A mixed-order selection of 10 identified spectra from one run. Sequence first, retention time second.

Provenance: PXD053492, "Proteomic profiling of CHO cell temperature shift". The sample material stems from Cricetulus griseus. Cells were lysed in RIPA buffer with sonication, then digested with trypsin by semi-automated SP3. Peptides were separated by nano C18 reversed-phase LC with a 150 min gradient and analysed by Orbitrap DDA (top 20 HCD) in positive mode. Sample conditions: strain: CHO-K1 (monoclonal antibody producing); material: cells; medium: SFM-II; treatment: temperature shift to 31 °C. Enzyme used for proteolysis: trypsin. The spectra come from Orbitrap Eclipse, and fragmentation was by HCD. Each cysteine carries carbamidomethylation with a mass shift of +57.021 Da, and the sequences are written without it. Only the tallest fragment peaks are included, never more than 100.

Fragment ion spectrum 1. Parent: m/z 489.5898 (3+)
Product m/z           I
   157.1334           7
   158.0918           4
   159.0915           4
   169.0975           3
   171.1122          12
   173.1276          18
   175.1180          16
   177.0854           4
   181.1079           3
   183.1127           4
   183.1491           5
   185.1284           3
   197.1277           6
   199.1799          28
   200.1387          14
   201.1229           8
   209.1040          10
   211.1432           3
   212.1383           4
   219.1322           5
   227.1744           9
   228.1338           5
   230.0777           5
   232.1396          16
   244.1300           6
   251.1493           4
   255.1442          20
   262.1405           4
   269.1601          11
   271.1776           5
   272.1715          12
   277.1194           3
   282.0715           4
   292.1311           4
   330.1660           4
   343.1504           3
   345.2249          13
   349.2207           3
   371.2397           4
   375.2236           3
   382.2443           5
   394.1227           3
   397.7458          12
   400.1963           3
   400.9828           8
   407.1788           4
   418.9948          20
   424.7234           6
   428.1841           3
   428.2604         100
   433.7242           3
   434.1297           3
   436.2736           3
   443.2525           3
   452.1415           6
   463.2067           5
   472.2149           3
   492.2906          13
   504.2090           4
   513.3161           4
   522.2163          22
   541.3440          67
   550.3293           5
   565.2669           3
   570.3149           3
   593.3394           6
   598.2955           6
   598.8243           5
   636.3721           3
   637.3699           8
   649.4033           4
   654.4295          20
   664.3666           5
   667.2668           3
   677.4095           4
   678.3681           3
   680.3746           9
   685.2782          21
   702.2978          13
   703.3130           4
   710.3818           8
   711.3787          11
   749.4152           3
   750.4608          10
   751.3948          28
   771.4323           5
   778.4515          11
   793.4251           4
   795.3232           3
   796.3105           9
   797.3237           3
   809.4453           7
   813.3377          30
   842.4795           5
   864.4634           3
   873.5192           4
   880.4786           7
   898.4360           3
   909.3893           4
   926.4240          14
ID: KDDYYQILGVPR [very high, 99%]
Ions assigned: 158.0918 is y1-NH3, 171.1122 is int. LG, 175.1180 is y1, 197.1277 is int. VP, 199.1799 is int. IL-CO, 227.1744 is int. IL, 244.1300 is b2, 255.1442 is y2-NH3, 271.1776 is y5++, 272.1715 is y2, 292.1311 is int. YQ, 343.1504 is b5++, 371.2397 is y3, 394.1227 is int. DDY, 407.1788 is b6++, 428.2604 is y4, 504.2090 is b4-H2O, 522.2163 is b4, 541.3440 is y5, 598.2955 is b10++, 654.4295 is y6, 667.2668 is b5-H2O, 685.2782 is b5, 795.3232 is b6-H2O, 796.3105 is b6-NH3, 813.3377 is b6, 909.3893 is b7-NH3, 926.4240 is b7
RT: 76.7 min

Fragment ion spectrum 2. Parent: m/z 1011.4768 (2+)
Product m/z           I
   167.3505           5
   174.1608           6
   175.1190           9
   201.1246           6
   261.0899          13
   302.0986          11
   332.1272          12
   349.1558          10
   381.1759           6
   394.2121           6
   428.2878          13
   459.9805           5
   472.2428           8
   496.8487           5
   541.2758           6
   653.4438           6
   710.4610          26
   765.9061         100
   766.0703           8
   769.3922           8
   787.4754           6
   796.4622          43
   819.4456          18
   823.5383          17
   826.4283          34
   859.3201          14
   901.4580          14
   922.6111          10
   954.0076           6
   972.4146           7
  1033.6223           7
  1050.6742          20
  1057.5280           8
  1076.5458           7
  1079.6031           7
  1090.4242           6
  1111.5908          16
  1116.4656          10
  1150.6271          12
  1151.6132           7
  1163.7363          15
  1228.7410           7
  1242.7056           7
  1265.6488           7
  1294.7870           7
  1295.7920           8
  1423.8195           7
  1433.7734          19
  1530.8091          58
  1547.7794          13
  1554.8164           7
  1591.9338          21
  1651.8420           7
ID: MEACPPADAFIGFGGNVIR [very high, 99%]
Ions assigned: 175.1190 is y1, 261.0899 is b2, 332.1272 is b3, 381.1759 is int. PPAD, 765.9061 is y15++, 819.4456 is y8, 1079.6031 is y10, 1090.4242 is b10, 1150.6271 is y11, 1265.6488 is y12, 1433.7734 is y14, 1530.8091 is y15
RT: 108.9 min

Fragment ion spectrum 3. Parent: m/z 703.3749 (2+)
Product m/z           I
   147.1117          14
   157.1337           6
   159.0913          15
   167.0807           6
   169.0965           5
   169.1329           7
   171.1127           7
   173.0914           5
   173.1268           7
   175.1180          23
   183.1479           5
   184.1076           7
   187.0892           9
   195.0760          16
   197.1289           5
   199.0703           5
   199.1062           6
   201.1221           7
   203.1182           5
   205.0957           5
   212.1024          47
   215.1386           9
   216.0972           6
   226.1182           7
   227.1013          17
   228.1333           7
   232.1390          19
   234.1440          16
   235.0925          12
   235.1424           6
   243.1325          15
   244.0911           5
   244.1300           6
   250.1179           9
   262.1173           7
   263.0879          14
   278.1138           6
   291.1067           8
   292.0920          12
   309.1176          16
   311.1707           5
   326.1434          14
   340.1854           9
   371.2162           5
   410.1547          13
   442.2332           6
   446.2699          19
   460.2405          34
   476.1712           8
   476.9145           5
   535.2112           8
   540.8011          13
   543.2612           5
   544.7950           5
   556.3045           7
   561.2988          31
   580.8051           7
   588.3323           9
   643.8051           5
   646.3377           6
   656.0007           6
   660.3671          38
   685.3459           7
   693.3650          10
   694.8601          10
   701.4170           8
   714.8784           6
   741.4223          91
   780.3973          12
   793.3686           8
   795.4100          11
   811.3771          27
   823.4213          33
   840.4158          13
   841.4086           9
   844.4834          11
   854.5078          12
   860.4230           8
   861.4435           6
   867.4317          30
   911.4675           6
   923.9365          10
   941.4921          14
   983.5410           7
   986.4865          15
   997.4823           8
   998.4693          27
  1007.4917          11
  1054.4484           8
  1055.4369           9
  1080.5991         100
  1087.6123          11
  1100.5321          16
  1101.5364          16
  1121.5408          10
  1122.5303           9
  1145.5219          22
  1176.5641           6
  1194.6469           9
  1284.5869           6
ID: NPNPEIPALLDGR [very high, 99%]
Ions assigned: 175.1180 is y1, 184.1076 is a2, 195.0760 is b2-NH3, 212.1024 is b2, 232.1390 is y2, 309.1176 is b3-NH3, 326.1434 is b3, 340.1854 is int. PEI, 371.2162 is y7++, 442.2332 is y4-H2O, 460.2405 is y4, 535.2112 is b5-NH3, 540.8011 is y10++, 556.3045 is y5-NH3, 694.8601 is precursor-NH3++, 741.4223 is y7, 854.5078 is y8, 983.5410 is y9, 1080.5991 is y10, 1194.6469 is y11
RT: 86.0 min

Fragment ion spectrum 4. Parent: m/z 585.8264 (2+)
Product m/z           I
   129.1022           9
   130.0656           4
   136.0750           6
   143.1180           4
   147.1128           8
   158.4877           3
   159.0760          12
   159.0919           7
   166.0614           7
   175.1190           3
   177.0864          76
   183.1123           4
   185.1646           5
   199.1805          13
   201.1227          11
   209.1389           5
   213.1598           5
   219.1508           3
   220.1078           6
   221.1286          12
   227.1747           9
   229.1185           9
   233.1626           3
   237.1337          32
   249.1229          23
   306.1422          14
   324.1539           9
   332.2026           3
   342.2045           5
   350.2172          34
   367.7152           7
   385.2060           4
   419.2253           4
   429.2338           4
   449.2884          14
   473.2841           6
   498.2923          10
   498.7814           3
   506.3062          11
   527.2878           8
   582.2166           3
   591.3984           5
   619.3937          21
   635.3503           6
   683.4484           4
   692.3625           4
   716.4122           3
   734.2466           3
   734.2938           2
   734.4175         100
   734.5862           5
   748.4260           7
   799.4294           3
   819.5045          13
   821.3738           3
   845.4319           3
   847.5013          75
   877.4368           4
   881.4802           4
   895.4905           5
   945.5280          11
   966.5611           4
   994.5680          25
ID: VHLVGIDIFTG [very high, 99%]
Ions assigned: 159.0760 is y2-H2O, 177.0864 is y2, 185.1646 is int. LV-CO, 201.1227 is int. ID-CO, 209.1389 is a2, 213.1598 is int. LV, 221.1286 is int. FT-CO, 229.1185 is int. ID, 237.1337 is b2, 249.1229 is int. FT, 306.1422 is y3-H2O, 324.1539 is y3, 350.2172 is b3, 367.7152 is b7++, 385.2060 is int. VGID, 419.2253 is y4-H2O, 449.2884 is b4, 506.3062 is b5, 527.2878 is y10-H2O++, 591.3984 is a6, 619.3937 is b6, 716.4122 is b7-H2O, 734.4175 is b7, 819.5045 is a8, 847.5013 is b8, 994.5680 is b9
RT: 109.4 min

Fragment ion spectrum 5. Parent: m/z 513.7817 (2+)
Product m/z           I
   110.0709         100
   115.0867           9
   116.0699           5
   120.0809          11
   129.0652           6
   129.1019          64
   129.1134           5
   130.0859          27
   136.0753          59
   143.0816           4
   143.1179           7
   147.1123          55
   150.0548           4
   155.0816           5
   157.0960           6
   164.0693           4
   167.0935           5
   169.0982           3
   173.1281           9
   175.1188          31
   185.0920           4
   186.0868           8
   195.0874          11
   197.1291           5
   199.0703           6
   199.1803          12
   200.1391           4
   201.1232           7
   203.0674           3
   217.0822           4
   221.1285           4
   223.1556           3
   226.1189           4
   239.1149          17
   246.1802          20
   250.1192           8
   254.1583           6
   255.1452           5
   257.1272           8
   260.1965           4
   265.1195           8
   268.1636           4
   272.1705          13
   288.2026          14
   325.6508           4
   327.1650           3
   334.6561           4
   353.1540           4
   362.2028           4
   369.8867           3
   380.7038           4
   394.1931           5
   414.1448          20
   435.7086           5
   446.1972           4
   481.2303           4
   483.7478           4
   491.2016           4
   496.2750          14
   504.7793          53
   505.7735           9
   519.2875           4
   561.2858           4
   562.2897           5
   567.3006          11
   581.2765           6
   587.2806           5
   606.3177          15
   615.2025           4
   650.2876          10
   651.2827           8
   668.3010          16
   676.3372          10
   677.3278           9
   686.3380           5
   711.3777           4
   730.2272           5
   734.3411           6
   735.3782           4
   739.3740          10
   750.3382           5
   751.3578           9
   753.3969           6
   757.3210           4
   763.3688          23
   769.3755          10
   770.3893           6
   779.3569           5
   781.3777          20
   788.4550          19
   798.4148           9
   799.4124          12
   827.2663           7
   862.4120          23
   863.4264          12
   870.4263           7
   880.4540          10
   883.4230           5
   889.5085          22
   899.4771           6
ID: HTNVESLVK [very high, 99%]
Ions assigned: 110.0709 is imm. H, 129.1019 is y1-H2O, 130.0859 is y1-NH3, 147.1123 is y1, 239.1149 is b2, 246.1802 is y2, 325.6508 is b6-H2O++, 334.6561 is b6++, 353.1540 is b3, 504.7793 is precursor-H2O++, 581.2765 is b5, 650.2876 is b6-H2O, 651.2827 is b6-NH3, 668.3010 is b6, 763.3688 is b7-H2O, 781.3777 is b7, 788.4550 is y7, 863.4264 is b8-NH3, 880.4540 is b8, 889.5085 is y8
RT: 32.6 min

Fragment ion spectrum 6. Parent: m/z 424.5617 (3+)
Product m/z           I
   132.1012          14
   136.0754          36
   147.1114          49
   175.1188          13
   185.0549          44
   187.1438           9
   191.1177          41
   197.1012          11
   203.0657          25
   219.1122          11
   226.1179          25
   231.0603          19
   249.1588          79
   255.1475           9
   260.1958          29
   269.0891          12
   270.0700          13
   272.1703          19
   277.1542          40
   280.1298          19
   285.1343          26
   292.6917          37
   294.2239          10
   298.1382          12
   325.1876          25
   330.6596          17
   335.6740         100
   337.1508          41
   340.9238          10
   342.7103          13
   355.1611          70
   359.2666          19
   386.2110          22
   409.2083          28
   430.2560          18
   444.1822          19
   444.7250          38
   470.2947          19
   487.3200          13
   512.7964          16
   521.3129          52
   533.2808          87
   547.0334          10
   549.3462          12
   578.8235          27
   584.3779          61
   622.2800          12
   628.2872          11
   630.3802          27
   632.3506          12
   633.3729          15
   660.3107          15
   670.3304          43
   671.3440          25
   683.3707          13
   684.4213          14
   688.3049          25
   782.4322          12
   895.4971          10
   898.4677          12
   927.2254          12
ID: DDGRPFPQVIK [very high, 99%]
Ions assigned: 147.1114 is y1, 203.0657 is a2, 231.0603 is b2, 260.1958 is y2, 270.0700 is b3-H2O, 292.6917 is y5++, 325.1876 is int. PQV, 359.2666 is y3, 444.1822 is b4, 470.2947 is y4-NH3, 487.3200 is y4, 512.7964 is y9-NH3++, 521.3129 is y9++, 578.8235 is y10++, 584.3779 is y5, 660.3107 is a6, 688.3049 is b6
RT: 61.6 min

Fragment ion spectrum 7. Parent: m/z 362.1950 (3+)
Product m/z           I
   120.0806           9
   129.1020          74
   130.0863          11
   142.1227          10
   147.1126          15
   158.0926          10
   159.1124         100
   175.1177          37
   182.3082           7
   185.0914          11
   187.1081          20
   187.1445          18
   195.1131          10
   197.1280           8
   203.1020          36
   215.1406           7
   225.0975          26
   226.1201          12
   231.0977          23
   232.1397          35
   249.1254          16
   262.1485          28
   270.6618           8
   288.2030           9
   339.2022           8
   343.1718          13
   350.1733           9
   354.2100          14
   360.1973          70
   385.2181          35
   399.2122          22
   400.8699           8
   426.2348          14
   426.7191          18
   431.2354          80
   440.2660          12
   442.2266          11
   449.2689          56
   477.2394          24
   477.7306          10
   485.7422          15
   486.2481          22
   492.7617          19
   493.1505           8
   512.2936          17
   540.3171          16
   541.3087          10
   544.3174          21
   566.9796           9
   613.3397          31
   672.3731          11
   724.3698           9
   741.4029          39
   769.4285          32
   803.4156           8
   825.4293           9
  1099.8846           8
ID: ITEQTLHSR [very high, 99%]
Ions assigned: 158.0926 is y1-NH3, 175.1177 is y1, 187.1445 is a2, 197.1280 is b2-H2O, 215.1406 is b2, 262.1485 is y2, 399.2122 is y3, 426.7191 is y7-H2O++, 477.2394 is y8-H2O++, 477.7306 is y8-NH3++, 486.2481 is y8++, 512.2936 is y4, 613.3397 is y5, 724.3698 is y6-NH3, 741.4029 is y6
RT: 15.7 min

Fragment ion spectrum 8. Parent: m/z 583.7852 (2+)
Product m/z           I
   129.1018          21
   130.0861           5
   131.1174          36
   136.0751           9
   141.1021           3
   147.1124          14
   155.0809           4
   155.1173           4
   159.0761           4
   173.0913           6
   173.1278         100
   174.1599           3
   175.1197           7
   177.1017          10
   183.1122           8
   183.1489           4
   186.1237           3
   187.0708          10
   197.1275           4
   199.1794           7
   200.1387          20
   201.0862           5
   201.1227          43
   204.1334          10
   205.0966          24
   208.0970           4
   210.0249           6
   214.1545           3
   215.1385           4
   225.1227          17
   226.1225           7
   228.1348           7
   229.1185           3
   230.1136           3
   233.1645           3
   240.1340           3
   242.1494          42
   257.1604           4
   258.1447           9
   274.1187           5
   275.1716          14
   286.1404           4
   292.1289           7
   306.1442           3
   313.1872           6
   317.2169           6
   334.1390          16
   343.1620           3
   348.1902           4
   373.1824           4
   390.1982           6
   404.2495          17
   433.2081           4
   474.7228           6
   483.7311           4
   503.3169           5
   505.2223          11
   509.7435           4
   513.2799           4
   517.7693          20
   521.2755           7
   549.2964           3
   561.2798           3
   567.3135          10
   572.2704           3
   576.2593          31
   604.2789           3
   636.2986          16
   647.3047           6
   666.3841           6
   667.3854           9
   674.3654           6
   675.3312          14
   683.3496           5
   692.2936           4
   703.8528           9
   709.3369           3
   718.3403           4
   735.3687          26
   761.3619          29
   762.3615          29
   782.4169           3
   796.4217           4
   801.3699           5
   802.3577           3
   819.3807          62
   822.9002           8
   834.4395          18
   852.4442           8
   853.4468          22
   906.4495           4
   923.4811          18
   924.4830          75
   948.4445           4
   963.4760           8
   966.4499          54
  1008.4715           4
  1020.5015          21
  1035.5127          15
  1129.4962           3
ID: SLFGSVADDQK [very high, 99%]
Ions assigned: 129.1018 is y1-H2O, 130.0861 is y1-NH3, 147.1124 is y1, 173.1278 is a2, 183.1122 is b2-H2O, 201.1227 is b2, 257.1604 is y2-H2O, 258.1447 is y2-NH3, 274.1187 is int. FGS-H2O, 275.1716 is y2, 286.1404 is int. VAD, 292.1289 is int. FGS, 348.1902 is b3, 390.1982 is y3, 474.7228 is y9-H2O++, 483.7311 is y9++, 505.2223 is y4, 576.2593 is y5, 675.3312 is y6, 762.3615 is y7, 801.3699 is y8-H2O, 802.3577 is y8-NH3, 819.3807 is y8, 948.4445 is y9-H2O, 966.4499 is y9
RT: 62.7 min

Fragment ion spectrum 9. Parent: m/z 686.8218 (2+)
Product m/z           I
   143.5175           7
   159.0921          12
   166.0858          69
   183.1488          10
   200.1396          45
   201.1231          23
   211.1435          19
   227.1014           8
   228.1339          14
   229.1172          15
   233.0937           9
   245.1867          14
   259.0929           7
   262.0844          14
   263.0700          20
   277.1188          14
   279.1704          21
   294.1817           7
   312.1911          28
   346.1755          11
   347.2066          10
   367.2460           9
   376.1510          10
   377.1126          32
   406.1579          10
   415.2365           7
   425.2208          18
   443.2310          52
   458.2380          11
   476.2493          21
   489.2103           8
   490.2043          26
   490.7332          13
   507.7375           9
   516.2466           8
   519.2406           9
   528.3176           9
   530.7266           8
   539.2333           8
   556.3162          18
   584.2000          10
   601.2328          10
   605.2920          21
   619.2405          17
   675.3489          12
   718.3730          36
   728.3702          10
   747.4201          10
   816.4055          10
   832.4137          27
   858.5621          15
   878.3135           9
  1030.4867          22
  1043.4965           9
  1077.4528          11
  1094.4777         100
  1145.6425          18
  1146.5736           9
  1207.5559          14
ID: AKFEELNM[Oxidation]DLF [very high, 99%]
Ions assigned: 166.0858 is y1, 200.1396 is b2, 279.1704 is y2, 347.2066 is b3, 376.1510 is int. M[Oxidation]DL, 377.1126 is int. NM[Oxidation]D, 406.1579 is int. FEE, 458.2380 is b4-H2O, 476.2493 is b4, 519.2406 is int. FEEL, 539.2333 is b9-NH3++, 605.2920 is b5, 718.3730 is b6, 832.4137 is b7, 1030.4867 is b9-CH4SO, 1077.4528 is b9-NH3, 1094.4777 is b9, 1207.5559 is b10
RT: 108.4 min

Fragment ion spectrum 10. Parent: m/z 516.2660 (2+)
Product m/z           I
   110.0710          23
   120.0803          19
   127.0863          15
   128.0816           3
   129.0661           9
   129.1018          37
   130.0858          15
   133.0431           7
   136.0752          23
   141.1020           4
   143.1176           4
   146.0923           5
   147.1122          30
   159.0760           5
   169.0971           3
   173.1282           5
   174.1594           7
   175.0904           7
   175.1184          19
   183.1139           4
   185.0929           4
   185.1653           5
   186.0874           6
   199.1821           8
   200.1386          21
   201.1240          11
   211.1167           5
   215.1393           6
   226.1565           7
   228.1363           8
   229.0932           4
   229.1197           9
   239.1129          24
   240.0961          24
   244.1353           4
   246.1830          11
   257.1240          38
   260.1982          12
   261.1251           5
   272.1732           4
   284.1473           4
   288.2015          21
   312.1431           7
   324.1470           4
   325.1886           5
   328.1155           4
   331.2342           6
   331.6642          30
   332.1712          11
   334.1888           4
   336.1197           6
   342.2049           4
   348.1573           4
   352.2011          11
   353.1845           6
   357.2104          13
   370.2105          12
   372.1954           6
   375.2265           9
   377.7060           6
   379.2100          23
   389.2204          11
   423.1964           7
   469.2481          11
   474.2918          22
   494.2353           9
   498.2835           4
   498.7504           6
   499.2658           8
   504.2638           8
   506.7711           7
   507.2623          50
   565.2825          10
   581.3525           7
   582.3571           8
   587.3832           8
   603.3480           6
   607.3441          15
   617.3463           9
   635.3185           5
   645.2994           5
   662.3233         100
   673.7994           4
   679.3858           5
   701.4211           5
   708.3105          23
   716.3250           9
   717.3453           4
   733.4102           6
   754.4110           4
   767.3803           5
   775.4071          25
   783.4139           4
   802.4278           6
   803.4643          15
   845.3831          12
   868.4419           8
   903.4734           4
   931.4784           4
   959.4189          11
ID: QQLPADFGR [very high, 99%]
Ions assigned: 120.0803 is imm. F, 175.1184 is y1, 239.1129 is b2-H2O, 240.0961 is b2-NH3, 257.1240 is b2, 331.6642 is y6++, 352.2011 is b3-H2O, 353.1845 is b3-NH3, 370.2105 is b3, 379.2100 is y3, 494.2353 is y4, 507.2623 is precursor-H2O++, 565.2825 is y5, 635.3185 is b6-H2O, 645.2994 is y6-NH3, 662.3233 is y6, 775.4071 is y7, 903.4734 is y8
RT: 54.4 min